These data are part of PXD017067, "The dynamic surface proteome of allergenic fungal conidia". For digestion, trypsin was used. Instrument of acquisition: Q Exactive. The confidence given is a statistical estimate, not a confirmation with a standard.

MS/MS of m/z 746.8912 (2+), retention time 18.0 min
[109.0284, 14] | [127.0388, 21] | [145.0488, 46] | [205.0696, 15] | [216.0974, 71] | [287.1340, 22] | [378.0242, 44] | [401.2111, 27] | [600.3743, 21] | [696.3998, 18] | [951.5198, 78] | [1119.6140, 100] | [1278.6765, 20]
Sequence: SQASPAPASPVVPER, probable, 90%
PTMs: none
Mass error: -0.2 ppm
Explained intensity: 64%
Source protein: Coronin (AFUA_2G14270, Q4X093)
Position in protein: 529-543
Precursor neutral mass: 1491.768 Da
Residues the ladder does not order: S1-Q2, P5-A6, P7-S9, P10-V12, P13-R15
Assignments: {"1119.6140": "y11", "951.5198": "y9", "216.0974": "b2", "401.2111": "y3", "287.1340": "b3", "696.3998": "y6"}